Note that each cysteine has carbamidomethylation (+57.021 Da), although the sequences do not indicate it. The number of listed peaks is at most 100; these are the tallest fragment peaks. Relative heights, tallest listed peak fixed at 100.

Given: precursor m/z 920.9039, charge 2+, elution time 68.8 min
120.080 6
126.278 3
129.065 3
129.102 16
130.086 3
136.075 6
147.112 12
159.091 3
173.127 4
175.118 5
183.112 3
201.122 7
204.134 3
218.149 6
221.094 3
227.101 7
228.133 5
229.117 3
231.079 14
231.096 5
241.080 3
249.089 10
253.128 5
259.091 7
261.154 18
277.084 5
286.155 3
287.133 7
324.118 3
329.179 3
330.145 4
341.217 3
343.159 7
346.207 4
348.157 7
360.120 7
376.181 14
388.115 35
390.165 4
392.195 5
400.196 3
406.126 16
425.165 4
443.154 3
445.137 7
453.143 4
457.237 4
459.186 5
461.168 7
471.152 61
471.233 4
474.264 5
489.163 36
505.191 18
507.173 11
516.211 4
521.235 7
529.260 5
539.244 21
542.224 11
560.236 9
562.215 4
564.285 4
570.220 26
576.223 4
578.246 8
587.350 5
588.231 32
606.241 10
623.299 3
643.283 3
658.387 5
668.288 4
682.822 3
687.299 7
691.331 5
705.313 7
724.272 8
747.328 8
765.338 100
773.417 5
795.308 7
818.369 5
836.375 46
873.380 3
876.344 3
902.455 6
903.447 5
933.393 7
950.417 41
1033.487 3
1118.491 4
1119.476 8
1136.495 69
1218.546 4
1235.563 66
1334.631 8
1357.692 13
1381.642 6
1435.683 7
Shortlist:
1) EEM[Oxidation]TVVWNAPEYDGGK, firm
Mass error: -2.9 ppm; Matched intensity: 71%; Protein: Titin (Ttn, A2ASS6); Taxon: Mus musculus; Residues whose order the peaks leave open: none
Fragment matches:
- 765.338: y7
- 1136.495: y10
- 1235.563: y11
- 836.375: y8
- 950.417: y9
- 489.163: b4-18
- 388.115: b3-18
- 588.231: b5-18
- 539.244: y5
- 505.191: PEYD internal
- 261.154: y3
- 406.126: b3
- 129.102: y1-18
- 376.181: y4
- 231.079: M[Oxidation]T-18 internal
- 147.112: y1
- 507.173: b4
- 606.241: b5
- 249.089: M[Oxidation]T internal
- 560.236: y10-17(2+)
- 747.328: y7-18
- 1334.631: y12
- 1119.476: y10-17
- 578.246: a5
- 521.235: y5-18
- 259.091: b2
- 933.393: y9-17
- 1435.683: y13
- 201.122: TV internal
- 348.157: M[Oxidation]TV internal
- 687.299: b6-18
- 705.313: b6
- 227.101: PE internal
- 136.075: immonium Y
- 277.084: EM[Oxidation] internal
- 231.096: a2
- 818.369: y8-18
- 330.145: M[Oxidation]TV-18 internal
- 390.165: PEY internal
- 562.215: PEYDG internal
- 471.233: VWNA internal
- 1118.491: y10-18
- 668.288: y6
- 1218.546: y11-17
- 173.127: TV-28 internal
- 204.134: y2
- 286.155: VW internal
- 241.080: b2-18
- 130.086: y1-17
- 221.094: M[Oxidation]T-28 internal
- 159.091: immonium W
- 873.380: b7-18
- 400.196: VWN internal
- 183.112: TV-18 internal

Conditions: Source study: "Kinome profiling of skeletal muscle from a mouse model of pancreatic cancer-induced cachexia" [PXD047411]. This sample is of Mus musculus origin. The sample: strain: C57BL/6J; material: quadriceps muscle; extract: multiplexed kinase inhibitor bead enrichment. The protease here was trypsin. MS/MS on Q Exactive HF, fragmentation by HCD.